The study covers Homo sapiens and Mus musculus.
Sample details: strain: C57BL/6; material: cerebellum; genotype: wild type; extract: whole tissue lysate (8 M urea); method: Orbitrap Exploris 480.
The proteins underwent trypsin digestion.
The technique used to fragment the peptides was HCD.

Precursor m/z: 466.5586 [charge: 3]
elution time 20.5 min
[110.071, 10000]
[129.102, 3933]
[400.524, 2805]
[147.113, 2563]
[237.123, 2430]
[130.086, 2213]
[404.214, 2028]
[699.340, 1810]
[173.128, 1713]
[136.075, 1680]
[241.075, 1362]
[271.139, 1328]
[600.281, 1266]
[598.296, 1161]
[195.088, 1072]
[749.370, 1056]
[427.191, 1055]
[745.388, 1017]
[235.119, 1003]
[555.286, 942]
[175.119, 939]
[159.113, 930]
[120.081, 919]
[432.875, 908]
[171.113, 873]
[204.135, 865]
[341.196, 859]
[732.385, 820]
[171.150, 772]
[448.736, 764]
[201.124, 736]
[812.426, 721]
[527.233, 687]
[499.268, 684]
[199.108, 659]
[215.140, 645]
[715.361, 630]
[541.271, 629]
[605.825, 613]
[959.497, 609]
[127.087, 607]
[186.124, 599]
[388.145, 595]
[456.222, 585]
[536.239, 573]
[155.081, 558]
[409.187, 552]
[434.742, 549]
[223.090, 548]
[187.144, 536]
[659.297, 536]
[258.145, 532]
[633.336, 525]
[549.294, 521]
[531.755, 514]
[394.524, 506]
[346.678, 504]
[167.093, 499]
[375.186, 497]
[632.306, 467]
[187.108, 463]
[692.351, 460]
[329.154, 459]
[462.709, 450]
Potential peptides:
1. TPHCFLTGHGAEK: 99%
Elemental formula: C61H92N18O18S
Matched intensity: 51%
Backbone bonds with an ion: 10 of 12
Order taken from the database: G10-E12
What each peak is:
- 110.071: immonium H
- 129.102: y1-18
- 400.524: y11(3+)
- 147.113: y1
- 130.086: y1-17
- 404.214: y4
- 699.340: b6
- 271.139: y5(2+)
- 600.281: y11(2+)
- 598.296: y6
- 120.081: immonium F
- 432.875: y12(3+)
- 171.113: a2
- 812.426: y8
- 199.108: b2
- 541.271: y5
- 959.497: y9
- 388.145: internal HCF
- 258.145: y2-18
- 531.755: y10(2+)